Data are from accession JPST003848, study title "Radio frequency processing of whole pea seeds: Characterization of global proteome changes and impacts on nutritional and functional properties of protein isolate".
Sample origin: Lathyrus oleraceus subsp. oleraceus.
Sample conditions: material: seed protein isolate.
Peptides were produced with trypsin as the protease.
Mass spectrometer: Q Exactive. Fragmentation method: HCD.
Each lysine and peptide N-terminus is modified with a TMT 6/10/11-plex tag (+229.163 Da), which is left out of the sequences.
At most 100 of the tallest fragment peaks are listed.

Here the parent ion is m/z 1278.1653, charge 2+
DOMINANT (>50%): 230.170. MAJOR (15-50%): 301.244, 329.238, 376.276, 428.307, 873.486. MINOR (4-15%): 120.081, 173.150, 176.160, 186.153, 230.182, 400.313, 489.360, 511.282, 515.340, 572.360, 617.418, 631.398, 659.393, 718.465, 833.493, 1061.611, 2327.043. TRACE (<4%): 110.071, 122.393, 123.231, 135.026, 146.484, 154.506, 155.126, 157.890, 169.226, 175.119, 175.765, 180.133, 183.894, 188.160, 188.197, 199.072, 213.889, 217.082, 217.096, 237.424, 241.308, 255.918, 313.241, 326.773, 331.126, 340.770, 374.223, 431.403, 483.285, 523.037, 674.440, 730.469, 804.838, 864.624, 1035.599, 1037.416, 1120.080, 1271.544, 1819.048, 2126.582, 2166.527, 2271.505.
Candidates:
1. VVSGSVDQSDGSFLDDTQLK - 99%
Mods: only the fixed ones; Chemical formula: C104[13C]8H181N25[15N]2O40; Calculated mass: 2554.3168 Da; Bonds covered: 12 of 19; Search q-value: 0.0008; Species: Pisum sativum; Neutral mass: 2554.316 Da
Labelled peaks:
Imm-F: 120.081
DT-H2O internal: 199.072
DT internal: 217.082
cleaved tag: 230.170
a1: 301.244
b1: 329.238
DQS internal: 331.126
y1: 376.276
a2: 400.313
b2: 428.307
y2: 489.360
b3: 515.340
b4: 572.360
y3: 617.418
a5: 631.398
b5: 659.393
y4: 718.465
y5: 833.493
b7: 873.486
y7: 1061.611